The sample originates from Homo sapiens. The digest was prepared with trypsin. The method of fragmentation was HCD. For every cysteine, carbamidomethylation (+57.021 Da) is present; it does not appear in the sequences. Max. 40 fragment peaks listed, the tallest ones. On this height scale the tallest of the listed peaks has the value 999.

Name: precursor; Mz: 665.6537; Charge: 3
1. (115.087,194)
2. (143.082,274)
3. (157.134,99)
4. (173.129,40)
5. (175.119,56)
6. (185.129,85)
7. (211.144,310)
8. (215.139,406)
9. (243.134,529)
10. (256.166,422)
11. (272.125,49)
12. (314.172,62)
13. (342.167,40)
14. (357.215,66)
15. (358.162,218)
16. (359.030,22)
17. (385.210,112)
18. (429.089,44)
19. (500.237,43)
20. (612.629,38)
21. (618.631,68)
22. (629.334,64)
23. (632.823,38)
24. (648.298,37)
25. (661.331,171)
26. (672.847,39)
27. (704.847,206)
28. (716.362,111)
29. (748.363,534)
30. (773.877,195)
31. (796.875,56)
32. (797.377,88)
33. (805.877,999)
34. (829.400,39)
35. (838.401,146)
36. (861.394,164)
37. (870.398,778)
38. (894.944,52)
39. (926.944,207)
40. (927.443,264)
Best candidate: AALEDSSGSSELQEIM[Oxidation]RR
P(correct): 90%
Modified residues: oxidation on M16; Elemental formula: C79H135N25O33S; Intensity explained: 91%; Bonds covered: 8 of 17; Protein: Epidermal growth factor receptor kinase substrate 8 (EPS8, Q12929); Position in protein: 782-799; Protein's organism: Homo sapiens; Precursor neutral mass: 1993.939 Da
Labelled peaks:
ion	m/z
y14^2	805.877
y15^2	870.398
y13^2	748.363
internal-LE	243.134
b3	256.166
internal-LE-CO	215.139
b2	143.082
y16^2 iso1	927.443
internal-LED	358.162
y16^2	926.944
y12^2	704.847
y14-CH4SO^2	773.877
a2	115.087
y11^2	661.331
y15-H2O^2	861.394
y15-CH4SO^2	838.401
b4	385.210
y13-CH4SO^2	716.362
internal-AL-CO	157.134
y14-H2O^2 iso1	797.377
internal-AL	185.129
a4	357.215
y11-CH4SO^2	629.334
internal-ALE	314.172
y14-H2O^2	796.875
y1	175.119
y16-CH4SO^2	894.944
b5	500.237
y12-CH4SO^2	672.847
y10^2	632.823